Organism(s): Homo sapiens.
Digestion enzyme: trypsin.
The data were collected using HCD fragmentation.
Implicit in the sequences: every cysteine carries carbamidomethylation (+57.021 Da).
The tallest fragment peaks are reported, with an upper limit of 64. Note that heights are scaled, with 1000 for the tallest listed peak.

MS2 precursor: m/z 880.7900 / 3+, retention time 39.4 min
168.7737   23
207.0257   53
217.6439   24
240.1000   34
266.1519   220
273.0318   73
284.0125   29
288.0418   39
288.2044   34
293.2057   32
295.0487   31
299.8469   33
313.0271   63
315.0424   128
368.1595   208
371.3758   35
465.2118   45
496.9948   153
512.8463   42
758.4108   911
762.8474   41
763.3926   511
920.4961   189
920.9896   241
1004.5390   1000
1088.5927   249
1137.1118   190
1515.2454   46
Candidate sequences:
  [-17.0265]-QQQPPAPAPAAQGTSSRPQASALELR, weak, 60%
Precursor neutral mass: 2639.348 Da
Fragment ions:
- y20++, 1004.5390
- y23+++, 758.4108
- y22++, 1088.5927
- y18++ iso1, 920.9896
- int PPA, 266.1519
- b3, 368.1595
- y23++, 1137.1118
- y18++, 920.4961
- b4, 465.2118
- y2, 288.2044
- b2, 240.1000